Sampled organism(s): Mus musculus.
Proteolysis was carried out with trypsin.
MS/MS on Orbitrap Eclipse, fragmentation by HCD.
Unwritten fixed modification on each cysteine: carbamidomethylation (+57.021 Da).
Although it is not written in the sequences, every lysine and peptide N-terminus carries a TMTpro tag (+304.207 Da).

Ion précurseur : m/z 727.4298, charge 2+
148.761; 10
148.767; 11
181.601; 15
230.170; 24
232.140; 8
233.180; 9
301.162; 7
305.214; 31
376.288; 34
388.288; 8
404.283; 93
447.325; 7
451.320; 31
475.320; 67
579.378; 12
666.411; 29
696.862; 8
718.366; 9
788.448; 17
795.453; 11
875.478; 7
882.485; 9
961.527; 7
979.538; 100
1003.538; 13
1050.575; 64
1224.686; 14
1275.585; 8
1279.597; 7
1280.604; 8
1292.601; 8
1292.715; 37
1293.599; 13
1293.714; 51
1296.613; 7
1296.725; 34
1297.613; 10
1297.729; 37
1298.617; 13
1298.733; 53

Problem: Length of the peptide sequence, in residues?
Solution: Residue count: 8.

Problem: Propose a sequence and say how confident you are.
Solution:
  VAPSESQK (prob. 99%)

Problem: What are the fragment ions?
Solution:
- 305.214: whole tag
- 376.288: a1
- 404.283: b1
- 447.325: a2
- 451.320: y1
- 475.320: b2
- 579.378: y2
- 666.411: y3
- 788.448: b5
- 795.453: y4
- 875.478: b6
- 882.485: y5
- 961.527: y6-H2O
- 979.538: y6
- 1003.538: b7
- 1050.575: y7

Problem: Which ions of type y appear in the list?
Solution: y1, y2, y3, y4, y5, y6 and y7.

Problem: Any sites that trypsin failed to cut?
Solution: No site was missed.

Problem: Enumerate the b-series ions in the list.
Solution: b1, b2, b5, b6 and b7.

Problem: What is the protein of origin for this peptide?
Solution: Ectonucleotide pyrophosphatase/phosphodiesterase family member 3 (Enpp3, Q6DYE8), residues 671 to 678.